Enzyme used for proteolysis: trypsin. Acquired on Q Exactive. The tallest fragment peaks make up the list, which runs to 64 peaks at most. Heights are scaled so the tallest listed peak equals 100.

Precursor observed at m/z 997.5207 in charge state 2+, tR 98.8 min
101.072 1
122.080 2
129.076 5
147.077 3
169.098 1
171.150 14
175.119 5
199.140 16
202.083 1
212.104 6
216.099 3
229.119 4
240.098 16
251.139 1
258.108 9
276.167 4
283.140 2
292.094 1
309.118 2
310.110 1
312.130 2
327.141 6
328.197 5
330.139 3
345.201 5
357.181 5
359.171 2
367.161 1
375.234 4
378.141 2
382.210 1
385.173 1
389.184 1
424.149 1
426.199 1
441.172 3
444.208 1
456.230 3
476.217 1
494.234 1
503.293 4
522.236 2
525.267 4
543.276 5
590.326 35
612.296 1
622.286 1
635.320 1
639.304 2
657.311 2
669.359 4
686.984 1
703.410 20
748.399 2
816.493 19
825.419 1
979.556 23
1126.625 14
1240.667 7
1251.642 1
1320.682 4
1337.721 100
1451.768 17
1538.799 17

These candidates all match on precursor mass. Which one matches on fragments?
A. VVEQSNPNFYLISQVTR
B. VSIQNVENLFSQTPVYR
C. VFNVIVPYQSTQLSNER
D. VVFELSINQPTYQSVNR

Select A (VVEQSNPNFYLISQVTR).

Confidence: 0.99
Labelled peaks:
y1: 175.119
y2: 276.167
y3: 375.234
y4: 503.293
y5: 590.326
y6: 703.410
y7: 816.493
y8: 979.556
y9: 1126.625
y10: 1240.667
y11: 1337.721
y11++: 669.359
y12: 1451.768
y13: 1538.799
b5: 543.276
y11-NH3: 1320.682
y14-NH3++: 825.419
b5-H2O: 525.267
b6-H2O: 639.304
a2: 171.150
int SN: 202.083
int NP: 212.104
int QS: 216.099
int VE: 229.119
int EQ-H2O: 240.098
int EQ: 258.108
int QSN-H2O: 312.130
int QSN: 330.139
int PNF: 359.171
int VEQS: 444.208
int PNFY: 522.236
int PNFYL: 635.320
int PNFYLI: 748.399
imm. Q: 101.072